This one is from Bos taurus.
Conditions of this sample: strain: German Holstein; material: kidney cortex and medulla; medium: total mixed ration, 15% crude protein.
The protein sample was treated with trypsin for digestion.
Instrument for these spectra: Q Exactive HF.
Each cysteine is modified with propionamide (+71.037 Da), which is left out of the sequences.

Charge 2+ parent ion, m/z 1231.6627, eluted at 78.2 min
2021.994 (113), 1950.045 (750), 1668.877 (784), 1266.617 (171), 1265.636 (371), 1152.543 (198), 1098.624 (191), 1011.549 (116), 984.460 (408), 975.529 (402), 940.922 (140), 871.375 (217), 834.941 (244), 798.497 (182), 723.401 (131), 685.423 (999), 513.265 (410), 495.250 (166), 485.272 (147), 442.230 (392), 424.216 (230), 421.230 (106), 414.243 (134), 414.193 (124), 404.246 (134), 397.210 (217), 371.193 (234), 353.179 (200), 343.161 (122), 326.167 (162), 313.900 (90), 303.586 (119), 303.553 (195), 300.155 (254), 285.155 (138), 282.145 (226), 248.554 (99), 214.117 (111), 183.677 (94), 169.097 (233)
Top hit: EVAAAAPALPFYYYHIPALTGVK - 90%
Modified residues: none
Calculated monoisotopic mass: 2461.3046 Da
Cleavages seen: 8 of 22
Taxon: Bos taurus
Observed mass: 2461.311 Da
Residues whose order the peaks leave open: E1-A3, P7-L9, P10-Y13, Y14-I16, P17-L19, T20-K23
Peak identities:
685.423,y7
1668.877,y14
1950.045,y17
513.265,b6
975.529,y17++
442.230,b5
300.155,b3
834.941,y14++
371.193,b4
169.097,internal AP
424.216,b5-H2O
282.145,b3-H2O
871.375,internal PFYYYH
353.179,b4-H2O
1098.624,y10
495.250,b6-H2O
485.272,a6
285.155,internal AAAA
404.246,y4
214.117,internal AAA